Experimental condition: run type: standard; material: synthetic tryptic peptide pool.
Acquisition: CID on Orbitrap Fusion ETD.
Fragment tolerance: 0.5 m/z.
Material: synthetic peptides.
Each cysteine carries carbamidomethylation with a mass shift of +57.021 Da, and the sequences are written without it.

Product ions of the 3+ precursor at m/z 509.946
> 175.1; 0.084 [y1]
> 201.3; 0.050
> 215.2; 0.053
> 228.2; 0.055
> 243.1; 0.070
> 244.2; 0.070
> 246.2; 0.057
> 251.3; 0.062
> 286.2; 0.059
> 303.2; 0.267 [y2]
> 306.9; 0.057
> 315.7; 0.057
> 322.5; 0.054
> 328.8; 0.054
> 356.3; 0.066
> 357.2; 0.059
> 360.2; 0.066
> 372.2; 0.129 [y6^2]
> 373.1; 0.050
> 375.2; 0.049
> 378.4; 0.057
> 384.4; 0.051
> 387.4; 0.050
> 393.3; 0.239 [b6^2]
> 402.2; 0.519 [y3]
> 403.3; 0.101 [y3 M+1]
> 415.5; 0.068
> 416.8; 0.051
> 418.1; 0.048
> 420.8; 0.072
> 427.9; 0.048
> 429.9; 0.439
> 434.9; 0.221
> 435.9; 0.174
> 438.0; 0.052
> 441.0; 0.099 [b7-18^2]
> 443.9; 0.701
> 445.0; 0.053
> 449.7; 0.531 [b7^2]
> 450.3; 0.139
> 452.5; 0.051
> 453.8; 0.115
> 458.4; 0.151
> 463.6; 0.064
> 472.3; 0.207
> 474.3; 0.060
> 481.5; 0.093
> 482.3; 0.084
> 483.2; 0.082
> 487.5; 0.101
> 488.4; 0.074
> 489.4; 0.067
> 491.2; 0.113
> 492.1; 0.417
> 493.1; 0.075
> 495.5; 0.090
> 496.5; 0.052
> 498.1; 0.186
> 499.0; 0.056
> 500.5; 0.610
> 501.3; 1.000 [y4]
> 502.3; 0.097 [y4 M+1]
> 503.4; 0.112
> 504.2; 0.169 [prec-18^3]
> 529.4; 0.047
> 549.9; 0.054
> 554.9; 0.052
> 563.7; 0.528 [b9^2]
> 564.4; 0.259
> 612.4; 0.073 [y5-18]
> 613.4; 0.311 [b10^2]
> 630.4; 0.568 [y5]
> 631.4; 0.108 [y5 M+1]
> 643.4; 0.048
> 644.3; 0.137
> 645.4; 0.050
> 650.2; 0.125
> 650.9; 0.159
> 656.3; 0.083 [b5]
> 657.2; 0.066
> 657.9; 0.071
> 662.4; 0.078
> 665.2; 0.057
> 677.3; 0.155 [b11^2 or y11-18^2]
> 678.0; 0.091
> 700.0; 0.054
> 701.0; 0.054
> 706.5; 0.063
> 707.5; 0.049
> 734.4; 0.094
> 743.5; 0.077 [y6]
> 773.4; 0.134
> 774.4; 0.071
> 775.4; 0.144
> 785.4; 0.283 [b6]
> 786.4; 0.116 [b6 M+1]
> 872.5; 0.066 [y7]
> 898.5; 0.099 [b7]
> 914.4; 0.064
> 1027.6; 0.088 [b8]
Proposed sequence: RQEEIEIEVVQR [high, 99%]
Modified residues: none | Calculated monoisotopic mass: 1526.8053 Da | Intensity explained: 42% | Bond coverage: 7 of 11 | Precursor neutral mass: 1526.816 Da | Cleavage: one end was not made by the enzyme